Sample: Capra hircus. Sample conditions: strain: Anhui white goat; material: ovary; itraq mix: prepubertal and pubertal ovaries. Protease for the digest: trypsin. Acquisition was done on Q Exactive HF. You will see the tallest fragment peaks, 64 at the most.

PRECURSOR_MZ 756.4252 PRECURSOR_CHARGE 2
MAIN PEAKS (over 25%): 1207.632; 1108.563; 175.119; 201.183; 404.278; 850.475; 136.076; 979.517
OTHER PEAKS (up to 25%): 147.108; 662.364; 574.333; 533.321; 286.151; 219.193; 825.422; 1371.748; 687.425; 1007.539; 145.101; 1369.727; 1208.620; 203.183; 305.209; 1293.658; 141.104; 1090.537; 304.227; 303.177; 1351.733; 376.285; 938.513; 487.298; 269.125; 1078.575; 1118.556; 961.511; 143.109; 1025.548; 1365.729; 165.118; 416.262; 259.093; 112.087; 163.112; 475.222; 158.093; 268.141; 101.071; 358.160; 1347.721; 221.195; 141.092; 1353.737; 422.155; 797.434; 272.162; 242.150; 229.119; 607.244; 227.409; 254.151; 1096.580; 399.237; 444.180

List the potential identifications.
- (itraq8)-VEQ(deam)YLSAIQR, probability 99%

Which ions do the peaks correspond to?
- y1, 175.12
- y2, 303.18
- y3, 416.26
- y4, 487.30
- y5, 574.33
- y7, 850.48
- y8, 979.52
- y9, 1108.56
- b1, 404.28
- b2, 533.32
- b3, 662.36
- b4, 825.42
- b5, 938.51
- b6, 1025.55
- b7, 1096.58
- y1-NH3, 158.09
- y2-NH3, 286.15
- y3-NH3, 399.24
- y8-H2O, 961.51
- y9-H2O, 1090.54
- b6-H2O, 1007.54
- b7-H2O, 1078.58
- a1, 376.29
- a4, 797.43
- int IQ, 242.15
- int LSA-H2O, 254.15
- int EQ(deam), 259.09
- int LSA, 272.16
- int EQ(deam)Y, 422.16
- Imm-Q, 101.07
- Imm-R-NH3, 112.09
- Imm-Y, 136.08